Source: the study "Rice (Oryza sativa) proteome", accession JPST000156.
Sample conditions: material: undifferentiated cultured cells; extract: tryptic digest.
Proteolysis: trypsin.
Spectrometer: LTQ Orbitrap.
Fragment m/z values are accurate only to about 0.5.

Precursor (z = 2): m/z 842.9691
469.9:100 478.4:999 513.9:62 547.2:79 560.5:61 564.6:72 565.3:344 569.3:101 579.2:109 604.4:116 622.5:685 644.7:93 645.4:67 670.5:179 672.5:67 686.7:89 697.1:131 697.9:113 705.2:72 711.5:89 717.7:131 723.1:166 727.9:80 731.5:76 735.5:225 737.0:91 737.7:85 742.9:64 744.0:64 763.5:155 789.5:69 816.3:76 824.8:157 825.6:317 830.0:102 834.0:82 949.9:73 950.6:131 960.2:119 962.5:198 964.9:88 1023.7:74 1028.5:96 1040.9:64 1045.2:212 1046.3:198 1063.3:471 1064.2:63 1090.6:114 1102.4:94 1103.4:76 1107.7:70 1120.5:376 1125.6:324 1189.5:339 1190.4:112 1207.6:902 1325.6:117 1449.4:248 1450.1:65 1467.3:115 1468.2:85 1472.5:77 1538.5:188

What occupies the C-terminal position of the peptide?
Lysine, K.

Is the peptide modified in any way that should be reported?
No modifications to list.

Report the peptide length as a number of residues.
The peptide has 15 residues.

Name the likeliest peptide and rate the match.
VLFSLYNLLGSPYAK - 0.99

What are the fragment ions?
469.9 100 unknown
478.4 999 y4
513.9 62 unknown
547.2 79 y5-H2O
560.5 61 b5
564.6 72 unknown
565.3 344 y5
569.3 101 unknown
579.2 109 unknown
604.4 116 unknown
622.5 685 y6
644.7 93 unknown
645.4 67 unknown
670.5 179 unknown
672.5 67 unknown
686.7 89 unknown
697.1 131 unknown
697.9 113 unknown
705.2 72 b6-H2O
711.5 89 unknown
717.7 131 unknown
723.1 166 b6
727.9 80 unknown
731.5 76 unknown
735.5 225 y7
737.0 91 y13++
737.7 85 unknown
742.9 64 unknown
744.0 64 unknown
763.5 155 unknown
789.5 69 unknown
816.3 76 unknown
824.8 157 unknown
825.6 317 unknown
830.0 102 unknown
834.0 82 parent-H2O++
949.9 73 unknown
950.6 131 b8
960.2 119 unknown
962.5 198 y9
964.9 88 unknown
1023.7 74 unknown
1028.5 96 unknown
1040.9 64 unknown
1045.2 212 unknown
1046.3 198 unknown
1063.3 471 b9
1064.2 63 b9 13C
1090.6 114 unknown
1102.4 94 unknown
1103.4 76 unknown
1107.7 70 y10-H2O
1120.5 376 b10
1125.6 324 y10
1189.5 339 unknown
1190.4 112 unknown
1207.6 902 b11
1325.6 117 y12
1449.4 248 unknown
1450.1 65 unknown
1467.3 115 unknown
1468.2 85 unknown
1472.5 77 unknown
1538.5 188 unknown

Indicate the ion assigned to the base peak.
m/z 478.4: y4, the last 4 residues (PYAK), charge 1+.

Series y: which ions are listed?
y4, y5, y6, y7, y9, y10, y12 and y13.

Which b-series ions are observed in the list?
b5, b6, b8, b9, b10 and b11.

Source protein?
Eukaryotic translation initiation factor 3 subunit M (Os04g0103200, A0A8J8YRQ0), residues 125 to 139.